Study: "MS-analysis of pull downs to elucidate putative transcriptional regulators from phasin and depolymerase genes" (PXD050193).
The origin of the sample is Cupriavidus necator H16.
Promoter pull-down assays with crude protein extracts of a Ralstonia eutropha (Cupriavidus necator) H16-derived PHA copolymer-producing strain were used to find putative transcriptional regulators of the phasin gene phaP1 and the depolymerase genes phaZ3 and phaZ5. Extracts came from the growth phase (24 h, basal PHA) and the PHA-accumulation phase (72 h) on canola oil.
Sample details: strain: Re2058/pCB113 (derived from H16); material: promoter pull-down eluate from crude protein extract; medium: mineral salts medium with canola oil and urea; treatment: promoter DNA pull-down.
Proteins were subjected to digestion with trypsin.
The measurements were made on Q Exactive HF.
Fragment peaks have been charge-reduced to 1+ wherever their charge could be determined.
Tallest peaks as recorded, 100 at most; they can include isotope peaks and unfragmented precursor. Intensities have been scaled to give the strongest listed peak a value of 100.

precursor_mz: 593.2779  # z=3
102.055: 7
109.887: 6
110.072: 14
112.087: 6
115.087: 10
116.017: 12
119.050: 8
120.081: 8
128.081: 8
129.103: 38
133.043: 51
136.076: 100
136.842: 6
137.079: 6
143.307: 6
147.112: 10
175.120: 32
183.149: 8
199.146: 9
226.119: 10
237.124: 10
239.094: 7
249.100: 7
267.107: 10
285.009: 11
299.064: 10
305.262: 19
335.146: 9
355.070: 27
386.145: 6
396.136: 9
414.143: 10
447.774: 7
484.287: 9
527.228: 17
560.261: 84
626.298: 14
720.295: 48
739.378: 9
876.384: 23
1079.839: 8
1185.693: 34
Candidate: EHM[Oxidation]LVLYGVC[Carbamidomethyl]PQC[Carbamidomethyl]R, probability 0.99
Modifications: oxidation on M3, carbamidomethylation on C10 and carbamidomethylation on C13; Chemical formula: C75H120N22O22S3; Organism: Cupriavidus necator; Neutral mass: 1776.812 Da
What each peak is: 102.055 a1+, 110.072 imm H, 112.087 imm R-NH3, 133.043 imm C(cam), 136.076 imm Y, 137.079 imm Y isotope, 175.120 y1+, 226.119 int(PQ), 249.100 b2-H2O+, 267.107 b2+, 335.146 y2+, 386.145 a3+, 396.136 b3-H2O+, 414.143 b3+, 527.228 b4+, 560.261 y4+, 626.298 b5+, 720.295 y5+, 739.378 b6+, 876.384 y7+